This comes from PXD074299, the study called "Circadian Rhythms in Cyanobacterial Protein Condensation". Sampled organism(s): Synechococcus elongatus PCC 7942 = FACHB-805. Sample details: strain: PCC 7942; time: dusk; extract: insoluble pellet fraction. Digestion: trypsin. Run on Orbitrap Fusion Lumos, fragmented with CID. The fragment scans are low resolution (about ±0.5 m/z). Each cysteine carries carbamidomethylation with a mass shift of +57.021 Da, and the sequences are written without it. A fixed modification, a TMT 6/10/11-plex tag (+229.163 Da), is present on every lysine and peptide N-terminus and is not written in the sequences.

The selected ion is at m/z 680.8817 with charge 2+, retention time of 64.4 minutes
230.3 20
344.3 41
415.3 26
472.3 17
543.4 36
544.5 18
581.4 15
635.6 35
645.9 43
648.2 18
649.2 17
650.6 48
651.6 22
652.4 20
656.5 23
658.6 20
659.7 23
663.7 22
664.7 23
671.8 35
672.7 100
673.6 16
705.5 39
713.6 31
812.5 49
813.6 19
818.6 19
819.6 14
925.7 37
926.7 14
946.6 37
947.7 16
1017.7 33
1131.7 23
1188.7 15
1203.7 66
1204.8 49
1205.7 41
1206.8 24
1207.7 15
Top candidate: NAGALGVICTR
Chance of being right: 0.99
PTMs: only the fixed ones; Precursor error: -0.5 ppm; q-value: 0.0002; From protein: Carboxysome assembly protein CcmO (ccmO, P46205)
Fragment ions:
m/z 812.5: b7
m/z 344.3: b1
m/z 705.5: y6
m/z 925.7: b8
m/z 946.6: y9
m/z 543.4: b4
m/z 671.8: precursor-H2O++
m/z 1017.7: y10
m/z 713.6: b6
m/z 415.3: b2
m/z 656.5: b5
m/z 818.6: y7
m/z 813.6: b7 isotope
m/z 472.3: b3
m/z 947.7: y9 isotope
m/z 926.7: b8 isotope